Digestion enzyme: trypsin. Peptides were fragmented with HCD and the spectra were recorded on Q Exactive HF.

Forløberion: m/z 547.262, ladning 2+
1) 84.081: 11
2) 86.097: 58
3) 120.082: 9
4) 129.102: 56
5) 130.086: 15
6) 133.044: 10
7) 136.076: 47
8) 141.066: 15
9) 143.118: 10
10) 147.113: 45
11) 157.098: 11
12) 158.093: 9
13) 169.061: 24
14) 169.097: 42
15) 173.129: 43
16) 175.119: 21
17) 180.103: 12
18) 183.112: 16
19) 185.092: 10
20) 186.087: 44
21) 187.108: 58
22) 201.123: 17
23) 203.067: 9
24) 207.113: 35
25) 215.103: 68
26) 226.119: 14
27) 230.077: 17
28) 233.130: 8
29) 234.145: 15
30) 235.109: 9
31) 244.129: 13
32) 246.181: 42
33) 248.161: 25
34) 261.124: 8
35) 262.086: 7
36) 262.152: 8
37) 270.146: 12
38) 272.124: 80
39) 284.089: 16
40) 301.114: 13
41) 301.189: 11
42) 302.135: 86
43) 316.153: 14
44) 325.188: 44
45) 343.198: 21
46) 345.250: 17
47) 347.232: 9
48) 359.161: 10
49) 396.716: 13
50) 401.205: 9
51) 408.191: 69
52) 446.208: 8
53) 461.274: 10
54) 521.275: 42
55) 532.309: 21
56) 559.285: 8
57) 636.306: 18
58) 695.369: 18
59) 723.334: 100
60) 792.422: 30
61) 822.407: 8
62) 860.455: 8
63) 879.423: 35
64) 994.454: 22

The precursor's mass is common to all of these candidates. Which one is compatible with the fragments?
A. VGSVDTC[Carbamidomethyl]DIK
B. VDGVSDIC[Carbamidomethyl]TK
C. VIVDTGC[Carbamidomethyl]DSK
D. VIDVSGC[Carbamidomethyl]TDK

Choice B, VDGVSDIC[Carbamidomethyl]TK. Matched b and y ions per candidate: 6 for A, 11 for B, 3 for C and 2 for D.

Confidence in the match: high, 99%
Matched peaks:
84.081 → Imm-K-NH3
86.097 → Imm-L/I
129.102 → y1-H2O
130.086 → y1-NH3
133.044 → Imm-C(cam)
147.113 → y1
157.098 → int. GV
187.108 → a2
203.067 → int. SD
215.103 → b2
244.129 → a3
248.161 → y2
262.086 → int. C[Carbamidomethyl]T
272.124 → b3
302.135 → int. VSD
316.153 → int. SDI
408.191 → y3
521.275 → y4
636.306 → y5
723.334 → y6
822.407 → y7
879.423 → y8
994.454 → y9